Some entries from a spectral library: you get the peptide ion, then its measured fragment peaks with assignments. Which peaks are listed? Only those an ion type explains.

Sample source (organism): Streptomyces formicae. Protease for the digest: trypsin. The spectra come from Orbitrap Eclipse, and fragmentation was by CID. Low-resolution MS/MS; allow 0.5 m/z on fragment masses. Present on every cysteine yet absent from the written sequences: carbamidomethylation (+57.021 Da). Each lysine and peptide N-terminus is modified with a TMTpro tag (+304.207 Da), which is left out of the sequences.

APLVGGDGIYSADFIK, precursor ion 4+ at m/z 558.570
376.19;6 = b1
451.29;100 = y1
452.26;19 = y1 M+1
486.27;10 = b8²⁺
542.84;34 = b9²⁺
546.34;7 = y2-H2O
564.41;15 = y2
565.35;6 = y2 M+1
574.49;14 = y7²⁺
586.44;19 = b3
624.41;6 = b10²⁺
667.87;5 = b11²⁺
685.35;12 = b4
742.61;5 = b5
745.30;13 = y11²⁺
773.92;14 = y12²⁺
834.35;14 = b14²⁺
P(correct): 99%

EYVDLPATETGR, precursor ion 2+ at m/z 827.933
316.19;4 = y3-NH3
668.57;7 = a3
696.57;8 = b3
731.28;22 = y7
732.30;8 = y7 M+1
811.46;96 = b4
844.51;100 = y8
845.53;9 = y8 M+1
924.54;26 = b5
1021.62;5 = b6
1193.60;8 = b8
1221.67;26 = y11
1222.66;7 = y11 M+1
1322.57;11 = b9
P(correct): 99%

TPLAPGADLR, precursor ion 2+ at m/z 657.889
271.13;4 = y2-NH3
288.18;60 = y2
406.20;44 = b1
588.30;3 = a3
616.44;13 = b3
628.33;16 = y6
648.88;26 = precursor-H2O²⁺
687.46;26 = b4
699.37;6 = y7
909.51;71 = y9
910.54;7 = y9 M+1
1027.56;100 = b8
1028.54;16 = b8 M+1
1140.58;6 = b9
1141.65;4 = b9 M+1
P(correct): 99%

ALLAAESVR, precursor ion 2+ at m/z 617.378
344.14;9 = y3-NH3
361.19;65 = y3
376.21;39 = b1
489.33;34 = b2
602.44;39 = b3
603.35;11 = b3 M+1
608.43;100 = precursor-H2O²⁺
632.26;19 = y6
673.46;43 = b4
744.50;20 = b5
745.44;31 = y7
858.54;49 = y8
873.55;100 = b6
874.52;10 = b6 M+1
942.55;14 = b7-H2O
960.47;16 = b7
1041.61;28 = b8-H2O
1059.56;11 = b8
P(correct): 99%